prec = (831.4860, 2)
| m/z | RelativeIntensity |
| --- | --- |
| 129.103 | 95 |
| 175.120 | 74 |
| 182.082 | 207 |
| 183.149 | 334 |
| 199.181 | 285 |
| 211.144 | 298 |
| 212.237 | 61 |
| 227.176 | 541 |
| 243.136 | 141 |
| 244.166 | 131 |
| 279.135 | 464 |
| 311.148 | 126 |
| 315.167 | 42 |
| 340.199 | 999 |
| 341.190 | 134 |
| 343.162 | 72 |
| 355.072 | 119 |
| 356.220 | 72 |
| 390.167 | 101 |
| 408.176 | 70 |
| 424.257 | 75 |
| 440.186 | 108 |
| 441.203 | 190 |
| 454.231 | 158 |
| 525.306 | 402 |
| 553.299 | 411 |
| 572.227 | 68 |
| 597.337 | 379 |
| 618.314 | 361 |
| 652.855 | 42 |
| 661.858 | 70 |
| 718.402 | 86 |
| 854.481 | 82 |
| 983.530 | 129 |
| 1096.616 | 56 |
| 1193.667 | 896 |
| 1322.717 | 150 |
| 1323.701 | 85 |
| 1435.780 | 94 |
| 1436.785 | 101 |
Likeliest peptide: LLLEPLEQTRPQPK (99%)
Mods: none | Molecular formula: C75H128N20O22 | Calculated mass: 1660.9512 Da | Explained intensity: 28% | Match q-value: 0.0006 | Source protein: Ribosomal RNA small subunit methyltransferase E (BruAb2_0470, Q578P2) | Precursor neutral mass: 1660.957 Da | Order not fixed by the main ion series: E4-P5, Q8-R10, P11-Q12, P13-K14
Interpreted peaks:
  129.10 y1-H2O
  199.18 a2
  227.18 b2
  244.17 y2
  356.22 int LLE
  597.34 b10++
  652.86 y11-H2O++
  661.86 y11++
  718.40 y12++
  854.48 y7
  983.53 y8
  1096.62 y9
  1322.72 y11
  1435.78 y12
  1436.79 y12 isotope

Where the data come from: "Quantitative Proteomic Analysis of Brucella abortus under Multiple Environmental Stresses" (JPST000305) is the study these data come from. The sample was taken from Brucella abortus. Recorded for this sample: strain: 104-M; material: cells. The peptides result from digestion with trypsin. Measurements were performed with Q Exactive as the instrument.